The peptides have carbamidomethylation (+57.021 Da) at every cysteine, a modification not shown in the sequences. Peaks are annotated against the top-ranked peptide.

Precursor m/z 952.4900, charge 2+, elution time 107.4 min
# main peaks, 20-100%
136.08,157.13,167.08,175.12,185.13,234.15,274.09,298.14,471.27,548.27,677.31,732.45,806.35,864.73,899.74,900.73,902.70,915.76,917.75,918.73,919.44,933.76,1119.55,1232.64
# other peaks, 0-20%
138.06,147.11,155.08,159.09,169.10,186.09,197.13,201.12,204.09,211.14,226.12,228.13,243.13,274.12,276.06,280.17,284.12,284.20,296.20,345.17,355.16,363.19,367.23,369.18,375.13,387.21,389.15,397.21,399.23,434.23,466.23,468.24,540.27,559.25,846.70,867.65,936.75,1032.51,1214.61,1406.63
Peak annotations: {"y1+": 147.11, "y2+": 234.15, "y3+": 363.19, "y4+": 434.23, "y5+": 548.27, "y6+": 677.31, "y7+": 806.35, "y8+": 919.44, "y9+": 1032.51, "y10+": 1119.55, "y11+": 1232.64, "b2+": 185.13, "b3+": 284.20, "b4+": 399.23, "b5+": 559.25, "y3-H2O+": 345.17, "y11-H2O+": 1214.61, "a2+": 157.13, "VDC internal": 375.13, "CII internal": 387.21, "DCI internal": 389.15}
Ranking:
1. AIVDCIISIIEENAESK - 99%
Precursor mass error: +2.4 ppm; Intensity explained: 39%; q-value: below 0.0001; Observed mass: 1902.965 Da

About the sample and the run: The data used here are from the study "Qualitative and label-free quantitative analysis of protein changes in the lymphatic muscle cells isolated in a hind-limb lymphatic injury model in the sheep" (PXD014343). Organism: Ovis aries. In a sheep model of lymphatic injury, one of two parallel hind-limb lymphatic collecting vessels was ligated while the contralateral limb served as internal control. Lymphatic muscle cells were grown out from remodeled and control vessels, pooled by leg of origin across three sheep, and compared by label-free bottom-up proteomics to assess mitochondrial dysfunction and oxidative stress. The sample: material: primary lymphatic muscle cells (cultured); medium: DMEM high glucose with 10% fetal bovine serum; pooling: cells pooled from three sheep by leg of origin. Digestion was done with trypsin. Instrument: Q Exactive.